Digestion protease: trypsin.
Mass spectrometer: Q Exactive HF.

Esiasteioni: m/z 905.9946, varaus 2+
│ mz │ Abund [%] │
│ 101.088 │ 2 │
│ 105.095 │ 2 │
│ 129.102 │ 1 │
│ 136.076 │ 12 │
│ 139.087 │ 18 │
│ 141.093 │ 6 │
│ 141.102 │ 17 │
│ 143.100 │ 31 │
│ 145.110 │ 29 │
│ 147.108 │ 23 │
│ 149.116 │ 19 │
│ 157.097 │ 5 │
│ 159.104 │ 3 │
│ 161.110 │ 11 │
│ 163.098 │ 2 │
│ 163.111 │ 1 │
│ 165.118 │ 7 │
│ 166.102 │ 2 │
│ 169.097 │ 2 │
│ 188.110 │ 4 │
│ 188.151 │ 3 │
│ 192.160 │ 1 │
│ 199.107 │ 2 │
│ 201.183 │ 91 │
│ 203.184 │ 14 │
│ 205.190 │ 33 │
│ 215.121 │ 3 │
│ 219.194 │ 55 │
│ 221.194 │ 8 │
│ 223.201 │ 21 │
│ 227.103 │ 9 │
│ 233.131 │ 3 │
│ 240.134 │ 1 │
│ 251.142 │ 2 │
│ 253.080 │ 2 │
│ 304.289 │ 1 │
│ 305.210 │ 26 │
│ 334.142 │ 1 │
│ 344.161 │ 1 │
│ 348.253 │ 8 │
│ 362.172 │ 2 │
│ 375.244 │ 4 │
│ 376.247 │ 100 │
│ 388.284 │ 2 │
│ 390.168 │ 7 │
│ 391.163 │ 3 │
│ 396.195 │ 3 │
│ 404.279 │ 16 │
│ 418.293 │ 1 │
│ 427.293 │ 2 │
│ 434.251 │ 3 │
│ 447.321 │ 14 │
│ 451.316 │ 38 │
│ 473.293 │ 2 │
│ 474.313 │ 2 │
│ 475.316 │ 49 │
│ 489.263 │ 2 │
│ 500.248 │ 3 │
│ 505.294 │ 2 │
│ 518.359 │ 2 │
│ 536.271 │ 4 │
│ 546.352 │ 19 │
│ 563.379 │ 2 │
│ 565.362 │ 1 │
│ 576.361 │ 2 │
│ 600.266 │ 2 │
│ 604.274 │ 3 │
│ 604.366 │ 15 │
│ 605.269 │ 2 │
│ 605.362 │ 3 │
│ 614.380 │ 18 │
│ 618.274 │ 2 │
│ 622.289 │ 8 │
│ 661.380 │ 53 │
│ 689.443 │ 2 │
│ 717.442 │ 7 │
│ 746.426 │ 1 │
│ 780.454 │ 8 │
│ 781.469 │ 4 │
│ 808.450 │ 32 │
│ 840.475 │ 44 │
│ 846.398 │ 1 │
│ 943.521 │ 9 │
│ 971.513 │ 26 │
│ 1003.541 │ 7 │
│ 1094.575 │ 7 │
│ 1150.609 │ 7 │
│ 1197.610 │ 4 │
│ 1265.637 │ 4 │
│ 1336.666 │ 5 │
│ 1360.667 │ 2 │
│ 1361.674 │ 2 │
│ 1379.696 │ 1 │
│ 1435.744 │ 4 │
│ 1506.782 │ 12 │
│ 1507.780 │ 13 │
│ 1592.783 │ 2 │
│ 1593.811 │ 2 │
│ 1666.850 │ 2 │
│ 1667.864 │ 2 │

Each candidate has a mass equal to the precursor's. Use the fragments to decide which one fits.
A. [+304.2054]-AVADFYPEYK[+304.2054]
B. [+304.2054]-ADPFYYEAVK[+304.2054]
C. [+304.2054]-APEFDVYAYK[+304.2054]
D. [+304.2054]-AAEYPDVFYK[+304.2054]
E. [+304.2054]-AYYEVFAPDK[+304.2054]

A fits best. Totals of matched b and y ions: 16 for A, 4 for B, 7 for C, 6 for D and 4 for E.

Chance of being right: 0.99
Assigned peaks: Y immonium (136.08), PE-28 internal (199.11), PE internal (227.10), whole tag (305.21), ADF internal (334.14), a1 (348.25), b1 (376.25), YPE internal (390.17), a2 (447.32), y1 (451.32), b2 (475.32), a3 (518.36), b3 (546.35), y2 (614.38), b4 (661.38), a5 (780.45), b5 (808.45), y4 (840.48), a6 (943.52), b6 (971.51), y5 (1003.54), y6 (1150.61), b8 (1197.61), y7 (1265.64), y8 (1336.67), b9 (1360.67), b9 isotope (1361.67), y9 (1435.74)